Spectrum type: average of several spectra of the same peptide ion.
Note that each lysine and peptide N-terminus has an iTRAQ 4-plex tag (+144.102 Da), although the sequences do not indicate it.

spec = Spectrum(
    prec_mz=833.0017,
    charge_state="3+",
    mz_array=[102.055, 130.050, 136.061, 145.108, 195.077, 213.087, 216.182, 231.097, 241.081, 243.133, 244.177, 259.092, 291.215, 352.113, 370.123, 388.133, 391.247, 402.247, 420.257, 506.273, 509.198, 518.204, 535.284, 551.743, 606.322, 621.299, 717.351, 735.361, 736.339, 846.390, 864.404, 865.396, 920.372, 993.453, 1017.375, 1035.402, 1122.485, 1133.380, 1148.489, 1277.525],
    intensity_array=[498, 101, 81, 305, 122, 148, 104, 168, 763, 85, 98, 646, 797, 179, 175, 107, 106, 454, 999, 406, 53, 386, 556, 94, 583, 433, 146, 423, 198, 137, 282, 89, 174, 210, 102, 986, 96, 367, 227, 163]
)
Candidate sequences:
- VFDDDS(ph)DDIEEEEEADEK (confident)
PTMs: phosphorylation on S6
Formula: C94[13C]6H150N21[15N]2O49P
Calculated monoisotopic mass: 2495.9832 Da
Share of listed intensity explained: 88%
Bond coverage: 13 of 17
Taxon: Mus musculus
Assigned peaks: 102.055 immonium E, 145.108 cleaved tag, 216.182 a(1), 231.097 internal EE-CO, 241.081 internal EE-H2O, 243.133 internal IE, 244.177 b(1), 259.092 internal EE, 291.215 y(1), 370.123 internal EEE-H2O, 388.133 internal EEE, 391.247 b(2), 402.247 y(2)-H2O, 420.257 y(2), 506.273 b(3), 535.284 y(3), 606.322 y(4), 621.299 b(4), 717.351 y(5)-H2O, 735.361 y(5), 846.390 y(6)-H2O, 864.404 y(6), 865.396 y(6) isotope, 920.372 b(7)-H3PO4, 993.453 y(7), 1035.402 b(8)-H3PO4, 1122.485 y(8), 1133.380 b(8), 1148.489 b(9)-H3PO4, 1277.525 b(10)-H3PO4

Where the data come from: Origin (species): Mus musculus. Fragmentation type: HCD.